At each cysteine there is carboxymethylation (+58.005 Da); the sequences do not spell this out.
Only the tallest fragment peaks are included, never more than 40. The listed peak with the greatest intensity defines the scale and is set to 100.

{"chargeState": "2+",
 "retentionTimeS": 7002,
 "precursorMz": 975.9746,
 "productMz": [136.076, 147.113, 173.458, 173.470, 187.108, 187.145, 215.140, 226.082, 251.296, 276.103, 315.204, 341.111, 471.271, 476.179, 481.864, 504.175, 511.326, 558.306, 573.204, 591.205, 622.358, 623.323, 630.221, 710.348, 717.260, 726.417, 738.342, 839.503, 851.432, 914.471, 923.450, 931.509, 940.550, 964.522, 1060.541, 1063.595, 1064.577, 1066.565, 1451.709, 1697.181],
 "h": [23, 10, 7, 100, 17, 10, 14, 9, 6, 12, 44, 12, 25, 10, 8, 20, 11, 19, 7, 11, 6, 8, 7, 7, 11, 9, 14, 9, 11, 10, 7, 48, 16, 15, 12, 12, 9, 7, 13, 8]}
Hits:
#1 AN(-17.03)GDYSGSYLTLSQPVPAK, 70%
Neutral mass: 1949.935 Da
Marked peaks:
m/z 136.076: immonium Y
m/z 147.113: y(1)
m/z 226.082: b(3)
m/z 315.204: y(3)
m/z 341.111: b(4)
m/z 476.179: a(5)
m/z 504.175: b(5)
m/z 511.326: y(5)
m/z 591.205: b(6)
m/z 622.358: y(6)-NH3
m/z 630.221: b(7)-H2O
m/z 726.417: y(7)
m/z 839.503: y(8)
m/z 940.550: y(9)

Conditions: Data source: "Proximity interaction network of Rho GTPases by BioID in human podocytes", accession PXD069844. Sample organism: Homo sapiens. The sample: material: immortalized podocytes, streptavidin pulldown; treatment: BioID bait Rac1; genotype: nucleotide-free mutant. The proteins were cleaved with trypsin. Instrument for these spectra: Orbitrap Fusion.